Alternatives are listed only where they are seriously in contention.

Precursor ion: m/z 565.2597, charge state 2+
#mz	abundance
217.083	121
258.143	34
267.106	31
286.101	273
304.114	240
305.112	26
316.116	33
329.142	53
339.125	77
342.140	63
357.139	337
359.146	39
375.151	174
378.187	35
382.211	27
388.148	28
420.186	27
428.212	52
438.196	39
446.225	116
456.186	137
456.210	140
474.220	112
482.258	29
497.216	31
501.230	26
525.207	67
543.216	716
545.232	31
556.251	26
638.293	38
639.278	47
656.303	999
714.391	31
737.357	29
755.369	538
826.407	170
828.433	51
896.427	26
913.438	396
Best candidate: SESAVISNGEH
Estimated confidence: very strong, 99%
Error: +0.1 ppm | Bond coverage: 7 of 10 | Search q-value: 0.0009 | Source protein: Hydroxymethylglutaryl-CoA synthase, cytoplasmic (Hmgcs1, Q8JZK9) | Position in protein: 510-520 | Residues whose order the peaks leave open: S1-E2, G9-H11
Annotated peaks: 217.08 b2 | 258.14 int. SAV | 267.11 y2-18 | 286.10 b3-18 | 304.11 b3 | 342.14 y3 | 357.14 b4-18 | 375.15 b4 | 378.19 y7^2 | 388.15 int. SNGE | 446.23 a5 | 456.19 y4 | 456.21 b5-18 | 474.22 b5 | 525.21 y5-18 | 543.22 y5 | 556.25 p-18^2 | 638.29 y6-18 | 639.28 y6-17 | 656.30 y6 | 737.36 y7-18 | 755.37 y7 | 826.41 y8 | 913.44 y9

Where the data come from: Taxon: Mus musculus. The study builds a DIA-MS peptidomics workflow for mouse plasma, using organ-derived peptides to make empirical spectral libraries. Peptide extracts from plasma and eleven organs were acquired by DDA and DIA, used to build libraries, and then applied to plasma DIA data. The sample: material: kidney; extract: endogenous peptide extract. Take into account that no protease digestion was applied to these peptides. Instrument: timsTOF HT.